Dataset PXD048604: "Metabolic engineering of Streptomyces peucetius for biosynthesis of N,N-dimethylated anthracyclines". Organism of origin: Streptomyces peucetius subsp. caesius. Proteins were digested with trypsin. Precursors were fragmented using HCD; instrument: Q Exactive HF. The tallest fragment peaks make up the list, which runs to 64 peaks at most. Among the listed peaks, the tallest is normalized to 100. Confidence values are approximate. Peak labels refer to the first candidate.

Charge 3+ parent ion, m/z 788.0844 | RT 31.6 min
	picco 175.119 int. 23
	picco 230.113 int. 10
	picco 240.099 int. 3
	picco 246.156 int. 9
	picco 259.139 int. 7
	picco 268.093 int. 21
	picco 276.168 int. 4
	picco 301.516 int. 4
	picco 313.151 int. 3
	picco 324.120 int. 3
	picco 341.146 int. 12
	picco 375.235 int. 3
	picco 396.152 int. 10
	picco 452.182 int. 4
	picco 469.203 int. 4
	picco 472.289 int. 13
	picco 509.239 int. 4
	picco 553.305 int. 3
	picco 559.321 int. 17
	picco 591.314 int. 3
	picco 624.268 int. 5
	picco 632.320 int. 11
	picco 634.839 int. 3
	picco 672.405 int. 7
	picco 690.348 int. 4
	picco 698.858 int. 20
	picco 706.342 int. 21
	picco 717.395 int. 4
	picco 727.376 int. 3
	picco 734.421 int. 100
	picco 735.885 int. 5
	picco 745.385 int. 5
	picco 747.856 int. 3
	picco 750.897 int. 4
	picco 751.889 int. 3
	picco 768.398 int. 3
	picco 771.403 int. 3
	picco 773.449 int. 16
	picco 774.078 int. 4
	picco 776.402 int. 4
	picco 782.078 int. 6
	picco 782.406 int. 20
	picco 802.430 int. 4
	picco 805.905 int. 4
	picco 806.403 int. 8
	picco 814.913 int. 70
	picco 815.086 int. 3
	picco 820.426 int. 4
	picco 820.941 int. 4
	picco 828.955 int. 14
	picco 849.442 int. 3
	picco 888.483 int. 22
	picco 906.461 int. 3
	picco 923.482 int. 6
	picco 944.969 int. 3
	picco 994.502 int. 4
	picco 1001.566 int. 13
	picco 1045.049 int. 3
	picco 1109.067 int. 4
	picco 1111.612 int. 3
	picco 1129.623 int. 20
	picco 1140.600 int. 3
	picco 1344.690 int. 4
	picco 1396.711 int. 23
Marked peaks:
734.421 y6+
814.913 b14++
1396.711 b12-H2O+
175.119 y1+
706.342 b6+
782.406 prec-NH3+++
698.858 b12-H2O++
828.955 y14++
806.403 b14-NH3++
259.139 y2-NH3+
782.078 prec-H2O+++
745.385 y19+++
805.905 b14-H2O++
276.168 y2+
994.502 b17++
717.395 y6-NH3+
1109.067 y19-NH3++
1344.690 y12+
750.897 y13++
944.969 b16++
849.442 y7+
375.235 y3+
591.314 b5+
Best candidate: KGYIEDRRPNANVDPYVVTR
Chance of being right: 99%
Alternatives: nothing close
Elemental formula: C103H164N32O32; Precursor error: +5.3 ppm; Matched intensity: 56%; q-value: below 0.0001